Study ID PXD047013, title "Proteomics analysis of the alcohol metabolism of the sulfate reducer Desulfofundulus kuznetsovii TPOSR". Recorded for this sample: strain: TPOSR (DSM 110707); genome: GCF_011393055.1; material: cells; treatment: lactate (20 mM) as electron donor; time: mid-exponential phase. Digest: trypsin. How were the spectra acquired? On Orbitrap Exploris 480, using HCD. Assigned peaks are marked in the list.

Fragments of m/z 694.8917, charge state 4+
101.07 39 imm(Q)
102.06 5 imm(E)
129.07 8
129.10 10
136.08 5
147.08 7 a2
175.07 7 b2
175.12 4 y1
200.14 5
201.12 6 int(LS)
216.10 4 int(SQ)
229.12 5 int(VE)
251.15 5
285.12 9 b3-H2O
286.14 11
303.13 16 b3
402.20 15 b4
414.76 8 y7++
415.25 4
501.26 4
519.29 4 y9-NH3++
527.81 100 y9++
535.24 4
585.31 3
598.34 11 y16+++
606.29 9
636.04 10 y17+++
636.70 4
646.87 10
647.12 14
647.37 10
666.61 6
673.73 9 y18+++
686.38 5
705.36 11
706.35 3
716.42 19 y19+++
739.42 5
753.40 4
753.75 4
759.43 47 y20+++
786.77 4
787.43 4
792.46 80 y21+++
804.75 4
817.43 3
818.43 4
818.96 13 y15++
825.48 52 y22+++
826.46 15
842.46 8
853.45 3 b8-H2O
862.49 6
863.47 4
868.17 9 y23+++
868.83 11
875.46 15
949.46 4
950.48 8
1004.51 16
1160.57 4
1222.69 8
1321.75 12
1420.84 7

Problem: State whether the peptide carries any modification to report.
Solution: No, none to report.

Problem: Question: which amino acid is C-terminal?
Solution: The residue is arginine (R).

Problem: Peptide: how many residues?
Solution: Length: 25 residues.

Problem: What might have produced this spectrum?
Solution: SSQVVEQIIRPTGLVDPELSVRPTR
Match probability: 0.99

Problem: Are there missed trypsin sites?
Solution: No.

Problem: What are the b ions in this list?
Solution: b2, b3 and b4.

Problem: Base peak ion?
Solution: The peak at m/z 527.81 is y9++: the last 9 residues (PELSVRPTR), charge 2+.

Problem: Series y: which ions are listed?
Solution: y1, y7, y9, y15, y16, y17, y18, y19, y20, y21, y22 and y23.